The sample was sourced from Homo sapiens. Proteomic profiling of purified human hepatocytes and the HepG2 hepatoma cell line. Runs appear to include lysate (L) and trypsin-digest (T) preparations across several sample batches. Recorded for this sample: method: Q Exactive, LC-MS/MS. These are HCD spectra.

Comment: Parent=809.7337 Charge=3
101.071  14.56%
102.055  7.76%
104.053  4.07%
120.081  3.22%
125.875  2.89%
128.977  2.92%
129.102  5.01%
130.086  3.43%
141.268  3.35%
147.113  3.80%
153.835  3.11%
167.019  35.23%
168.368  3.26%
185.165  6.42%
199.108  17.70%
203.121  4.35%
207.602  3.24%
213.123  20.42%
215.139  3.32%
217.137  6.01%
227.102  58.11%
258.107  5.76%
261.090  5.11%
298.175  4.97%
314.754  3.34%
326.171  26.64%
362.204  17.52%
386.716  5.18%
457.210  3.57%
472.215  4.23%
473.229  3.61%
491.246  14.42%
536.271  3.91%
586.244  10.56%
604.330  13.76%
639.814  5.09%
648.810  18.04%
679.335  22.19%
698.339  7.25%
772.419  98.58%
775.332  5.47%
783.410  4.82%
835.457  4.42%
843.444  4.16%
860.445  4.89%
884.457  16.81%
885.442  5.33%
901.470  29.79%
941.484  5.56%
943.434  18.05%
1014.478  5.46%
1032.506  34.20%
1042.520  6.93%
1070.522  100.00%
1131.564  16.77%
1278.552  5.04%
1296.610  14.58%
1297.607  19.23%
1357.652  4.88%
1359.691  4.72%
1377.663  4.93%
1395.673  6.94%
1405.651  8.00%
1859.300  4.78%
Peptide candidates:
1. AGEQLRGATGEPEVMEPALEGTGK (prob. 99%)
Modified residues: none
Elemental formula: C101H167N29O38S
Explained intensity: 77%
Protein's organism: Homo sapiens
Peak labels: 101.071 a(2), 102.055 E immonium, 104.053 M immonium, 129.102 y(1)-H2O, 130.086 y(1)-NH3, 147.113 y(1), 199.108 internal EP-CO, 227.102 internal EP, 258.107 b(3), 261.090 internal ME, 326.171 internal PEV, 362.204 y(4), 386.716 y(8)^2+, 457.210 internal PEVM, 473.229 y(5)-H2O, 491.246 y(5), 604.330 y(6), 639.814 b(13)-H2O^2+, 648.810 b(13)^2+, 679.335 y(13)^2+, 698.339 b(14)^2+, 772.419 y(8), 783.410 b(8), 884.457 b(9), 901.470 y(9), 941.484 b(10), 1014.478 y(10)-H2O, 1032.506 y(10), 1042.520 a(11), 1070.522 b(11), 1131.564 y(11), 1296.610 b(13), 1297.607 b(13) M+1, 1357.652 y(13), 1377.663 b(14)-H2O, 1395.673 b(14)